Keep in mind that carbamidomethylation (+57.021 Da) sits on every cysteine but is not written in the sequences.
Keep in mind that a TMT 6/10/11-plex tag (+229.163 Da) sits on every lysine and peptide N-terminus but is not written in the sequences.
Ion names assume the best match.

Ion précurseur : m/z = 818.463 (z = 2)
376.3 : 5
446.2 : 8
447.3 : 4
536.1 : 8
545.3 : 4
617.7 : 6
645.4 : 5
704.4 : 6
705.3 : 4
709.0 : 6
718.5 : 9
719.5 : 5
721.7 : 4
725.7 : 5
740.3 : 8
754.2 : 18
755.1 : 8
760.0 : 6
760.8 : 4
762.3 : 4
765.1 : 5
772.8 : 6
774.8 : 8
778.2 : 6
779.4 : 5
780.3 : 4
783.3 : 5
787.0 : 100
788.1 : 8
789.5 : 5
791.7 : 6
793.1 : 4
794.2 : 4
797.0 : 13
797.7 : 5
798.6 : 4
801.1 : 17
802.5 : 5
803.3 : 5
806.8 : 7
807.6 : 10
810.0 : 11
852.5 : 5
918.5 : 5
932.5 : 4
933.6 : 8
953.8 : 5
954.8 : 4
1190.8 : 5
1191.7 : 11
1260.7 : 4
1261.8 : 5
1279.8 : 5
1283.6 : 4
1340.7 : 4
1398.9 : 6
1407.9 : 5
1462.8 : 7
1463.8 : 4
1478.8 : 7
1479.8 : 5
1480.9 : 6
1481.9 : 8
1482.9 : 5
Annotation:
- 376.3: y1 +K
- 718.5: y4 +TLQ
- 932.5: y6 +TL
- 1190.8: y8 +EE
- 446.2: b2 +TD
- 704.4: b4 +EE
- 918.5: b6 +TL
- 1260.7: b9 +TLQ
- 719.5: y4 iso1
Hits:
1) TDEETLTLQK (0.95)
Explained intensity: 10%
Backbone bonds with an ion: 4 of 9
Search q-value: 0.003
Organism: Mus musculus
Measured neutral mass: 1634.911 Da
Order not fixed by the main ion series: T1-D2, T5-L6, T7-Q9

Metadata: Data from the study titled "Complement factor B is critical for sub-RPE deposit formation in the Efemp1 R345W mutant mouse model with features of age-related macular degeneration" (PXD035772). Sample source (organism): Mus musculus. Whole eyes minus lens; reduction, alkylation, ethanol-chloroform precipitation, trypsin digestion, TMT11 labelling, pooled, high-pH reversed-phase fractionation into 12 fractions, SPS-MS3 on Orbitrap Fusion Lumos. For digestion, trypsin was used. The fragmentation method was CID, and the measurements were made on Orbitrap Fusion Lumos. Fragment m/z values are accurate only to about 0.5.